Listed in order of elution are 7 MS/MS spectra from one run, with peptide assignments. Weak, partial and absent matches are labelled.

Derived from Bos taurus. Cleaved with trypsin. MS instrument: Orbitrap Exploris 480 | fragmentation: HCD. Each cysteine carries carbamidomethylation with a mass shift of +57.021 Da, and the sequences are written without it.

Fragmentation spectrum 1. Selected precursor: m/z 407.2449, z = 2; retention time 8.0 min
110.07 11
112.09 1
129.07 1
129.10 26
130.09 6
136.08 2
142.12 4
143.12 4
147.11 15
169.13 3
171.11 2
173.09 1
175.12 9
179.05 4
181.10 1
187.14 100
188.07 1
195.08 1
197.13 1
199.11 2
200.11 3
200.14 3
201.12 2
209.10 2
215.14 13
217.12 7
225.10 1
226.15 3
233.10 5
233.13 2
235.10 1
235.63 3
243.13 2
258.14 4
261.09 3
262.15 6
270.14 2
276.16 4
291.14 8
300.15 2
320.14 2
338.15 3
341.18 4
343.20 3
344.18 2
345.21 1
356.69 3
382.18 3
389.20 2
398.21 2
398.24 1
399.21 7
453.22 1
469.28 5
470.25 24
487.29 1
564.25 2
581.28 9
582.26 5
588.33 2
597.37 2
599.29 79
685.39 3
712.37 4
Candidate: KPTAAKPT
Confidence: 85%
Molecular formula: C36H64N10O11 | Taxon: Bos taurus
Ion assignments:
199.11,y2-H2O
217.12,y2
226.15,b2
343.20,y7^2
345.21,y3
398.24,b4
469.28,b5
487.29,y5
588.33,y6
597.37,b6
685.39,y7

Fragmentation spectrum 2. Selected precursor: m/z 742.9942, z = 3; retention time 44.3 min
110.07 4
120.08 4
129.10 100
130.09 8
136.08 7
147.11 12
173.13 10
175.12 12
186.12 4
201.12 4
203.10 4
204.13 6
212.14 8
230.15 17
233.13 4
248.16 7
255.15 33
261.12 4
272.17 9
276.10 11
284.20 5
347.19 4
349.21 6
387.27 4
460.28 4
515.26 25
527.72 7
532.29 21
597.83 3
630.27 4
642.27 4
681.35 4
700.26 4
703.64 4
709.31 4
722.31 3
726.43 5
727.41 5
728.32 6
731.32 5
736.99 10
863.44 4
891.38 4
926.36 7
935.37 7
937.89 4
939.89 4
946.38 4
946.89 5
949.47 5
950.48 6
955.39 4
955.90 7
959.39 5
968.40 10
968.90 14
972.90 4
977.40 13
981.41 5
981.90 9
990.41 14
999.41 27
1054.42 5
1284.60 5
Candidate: TKSENGLEFTSSGSANTETTK plus a calcium ion in place of two protons (+37.947 Da), site not determined
Confidence: 40%
Ion assignments:
120.08,F immonium
129.10,y1-H2O
130.09,y1-NH3
147.11,y1
212.14,b2-H2O
230.15,b2
248.16,y2
349.21,y3
709.31,y20^3
736.99,p-H2O^3
891.38,y17^2
939.89,b18^2
946.89,y18-H2O^2
955.90,y18^2
981.41,b19-H2O^2
981.90,b19-NH3^2
990.41,b19^2
999.41,y19^2

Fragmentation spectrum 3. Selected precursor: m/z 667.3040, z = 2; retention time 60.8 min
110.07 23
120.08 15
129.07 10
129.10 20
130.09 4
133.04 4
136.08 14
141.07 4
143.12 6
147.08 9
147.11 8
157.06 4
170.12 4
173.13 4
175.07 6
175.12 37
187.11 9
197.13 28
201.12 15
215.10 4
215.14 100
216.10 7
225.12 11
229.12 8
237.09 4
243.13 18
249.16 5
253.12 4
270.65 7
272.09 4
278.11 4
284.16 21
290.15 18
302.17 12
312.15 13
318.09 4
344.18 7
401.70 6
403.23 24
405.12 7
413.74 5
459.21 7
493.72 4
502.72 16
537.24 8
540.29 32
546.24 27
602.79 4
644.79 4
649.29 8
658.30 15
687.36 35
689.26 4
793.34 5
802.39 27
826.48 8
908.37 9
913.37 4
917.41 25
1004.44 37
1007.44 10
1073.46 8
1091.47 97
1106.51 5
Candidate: ELSSDDFHLDR
Confidence: 99%
Molecular formula: C56H84N16O22 | Taxon: Bos taurus
Ion assignments:
110.07,H immonium
120.08,F immonium
147.08,int SS-CO
157.06,int SS-H2O
173.13,int LS-CO
175.07,int SS
175.12,y1
201.12,int LS
215.14,a2
225.12,b2-H2O
229.12,int LD
243.13,b2
290.15,y2
302.17,a3
312.15,b3-H2O
318.09,int SDD
344.18,y5^2
401.70,y6^2
403.23,y3
405.12,int SSDD
459.21,y7^2
493.72,y8-H2O^2
502.72,y8^2
537.24,y9-H2O^2
540.29,y4
546.24,y9^2
658.30,p-H2O^2
687.36,y5
802.39,y6
913.37,b8-H2O
917.41,y7
1004.44,y8
1073.46,y9-H2O
1091.47,y9

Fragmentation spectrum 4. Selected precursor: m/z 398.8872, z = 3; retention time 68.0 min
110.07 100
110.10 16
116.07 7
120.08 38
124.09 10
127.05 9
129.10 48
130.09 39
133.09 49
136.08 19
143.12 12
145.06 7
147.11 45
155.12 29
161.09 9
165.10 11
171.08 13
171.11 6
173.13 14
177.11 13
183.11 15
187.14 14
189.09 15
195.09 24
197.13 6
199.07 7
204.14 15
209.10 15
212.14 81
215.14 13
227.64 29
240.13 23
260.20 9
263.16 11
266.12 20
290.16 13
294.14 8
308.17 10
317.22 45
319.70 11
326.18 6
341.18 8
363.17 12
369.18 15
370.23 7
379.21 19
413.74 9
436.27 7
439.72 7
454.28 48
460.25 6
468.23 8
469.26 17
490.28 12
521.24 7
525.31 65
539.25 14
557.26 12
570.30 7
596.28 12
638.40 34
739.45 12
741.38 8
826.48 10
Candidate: GSLE(-h2o)STLAHGLK
Confidence: 90%
Molecular formula: C52H87N15O17 | Taxon: Bos taurus
Ion assignments:
110.07,H immonium
127.05,b2-H2O
129.10,y1-H2O
130.09,y1-NH3
143.12,int GL-CO
145.06,b2
147.11,y1
161.09,int ST-CO
171.08,int E(-h2o)S-CO
171.11,int GL
187.14,int TL-CO
189.09,int ST
195.09,int HG
197.13,int TL-H2O
199.07,int E(-h2o)S
209.10,int AH
215.14,int TL
227.64,y4^2
240.13,b3-H2O
260.20,y2
263.16,y5^2
266.12,int AHG
308.17,int HGL
317.22,y3
319.70,y6^2
341.18,a4
369.18,b4
370.23,y7^2
379.21,int LAHG
413.74,y8^2
436.27,y4-H2O
439.72,b9^2
454.28,y4
460.25,y9-H2O^2
468.23,b10^2
469.26,y9^2
525.31,y5
539.25,b6-H2O
557.26,b6
638.40,y6
739.45,y7
741.38,b8
826.48,y8

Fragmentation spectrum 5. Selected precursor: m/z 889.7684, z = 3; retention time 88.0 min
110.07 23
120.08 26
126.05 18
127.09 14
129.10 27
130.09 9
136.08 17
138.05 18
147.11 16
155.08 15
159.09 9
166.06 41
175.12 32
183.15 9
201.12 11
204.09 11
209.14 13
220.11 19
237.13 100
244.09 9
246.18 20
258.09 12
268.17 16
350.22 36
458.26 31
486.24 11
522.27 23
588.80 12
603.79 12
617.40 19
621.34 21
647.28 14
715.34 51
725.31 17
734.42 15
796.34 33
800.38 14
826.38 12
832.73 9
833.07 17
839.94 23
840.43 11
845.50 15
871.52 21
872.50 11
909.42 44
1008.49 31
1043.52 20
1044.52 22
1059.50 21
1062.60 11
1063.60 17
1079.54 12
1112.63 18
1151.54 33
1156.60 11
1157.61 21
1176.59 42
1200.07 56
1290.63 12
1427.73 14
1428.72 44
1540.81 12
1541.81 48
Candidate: IGPPPSPSAADKEENPAVLAENCFR isolated at M+1
Confidence: 90%
Molecular formula: C115H180N32O39S | Taxon: Bos taurus
Ion assignments:
120.08,F immonium
175.12,y1
268.17,b3
588.80,y10^2
725.31,y5
796.34,y6
800.38,y22^3
832.73,y23^3
833.07,y23^3 13C
909.42,y7
1008.49,y8
1059.50,y19^2
1079.54,y9
1151.54,y21^2
1176.59,y10
1200.07,y22^2
1290.63,y11

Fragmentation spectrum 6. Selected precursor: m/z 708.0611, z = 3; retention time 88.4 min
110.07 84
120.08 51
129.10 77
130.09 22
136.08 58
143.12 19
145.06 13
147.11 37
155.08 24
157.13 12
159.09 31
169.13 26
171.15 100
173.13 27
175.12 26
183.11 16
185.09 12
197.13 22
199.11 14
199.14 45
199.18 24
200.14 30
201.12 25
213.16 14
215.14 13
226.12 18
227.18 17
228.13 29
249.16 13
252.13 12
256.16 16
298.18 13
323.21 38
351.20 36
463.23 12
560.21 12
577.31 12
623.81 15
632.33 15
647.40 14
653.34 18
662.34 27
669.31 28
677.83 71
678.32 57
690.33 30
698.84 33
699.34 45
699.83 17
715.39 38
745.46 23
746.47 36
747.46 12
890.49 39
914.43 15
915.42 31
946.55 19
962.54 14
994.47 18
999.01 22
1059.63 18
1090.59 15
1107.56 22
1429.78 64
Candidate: VVGSPGPVPQLELSDHHLLK
Confidence: 90%
Molecular formula: C96H156N26O28 | Taxon: Bos taurus
Ion assignments:
110.07,H immonium
129.10,y1-H2O
130.09,y1-NH3
147.11,y1
171.15,a2
199.14,b2
252.13,int PGP
256.16,b3
351.20,int PGPV
647.40,y5
715.39,y12^2
890.49,y16^2
962.54,y8
1429.78,y12

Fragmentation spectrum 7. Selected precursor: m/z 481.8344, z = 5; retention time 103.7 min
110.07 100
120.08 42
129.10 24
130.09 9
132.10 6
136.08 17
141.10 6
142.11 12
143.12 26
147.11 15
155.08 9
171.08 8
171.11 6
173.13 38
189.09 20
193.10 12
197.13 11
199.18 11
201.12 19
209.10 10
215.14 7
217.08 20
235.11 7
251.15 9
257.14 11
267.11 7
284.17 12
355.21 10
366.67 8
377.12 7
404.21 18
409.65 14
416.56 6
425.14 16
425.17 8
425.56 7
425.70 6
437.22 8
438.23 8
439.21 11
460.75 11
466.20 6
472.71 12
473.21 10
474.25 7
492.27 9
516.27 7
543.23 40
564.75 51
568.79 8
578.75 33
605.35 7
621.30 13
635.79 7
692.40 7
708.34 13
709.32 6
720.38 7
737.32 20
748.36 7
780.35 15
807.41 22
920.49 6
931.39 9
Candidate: AVEHLDDLPGALSELSDLHAHK with a calcium ion in place of two protons (+37.947 Da) (unlocalised)
Confidence: 90%
Ion assignments:
110.07,H immonium
129.10,y1-H2O
130.09,y1-NH3
143.12,a2
147.11,y1
155.08,int PG
171.11,b2
173.13,int LS-CO
189.09,int SE-CO
201.12,int LS
209.10,int HA
217.08,int SE
251.15,int HL
267.11,int EH
284.17,y2
355.21,y3
404.21,y7^2
409.65,b7^2
437.22,b4
460.75,y8^2
466.20,b8^2
492.27,y4
516.27,y9-H2O^2
543.23,b10^2
568.79,y10^2
578.75,b11^2
605.35,y5
720.38,y6
807.41,y7
920.49,y8
931.39,b8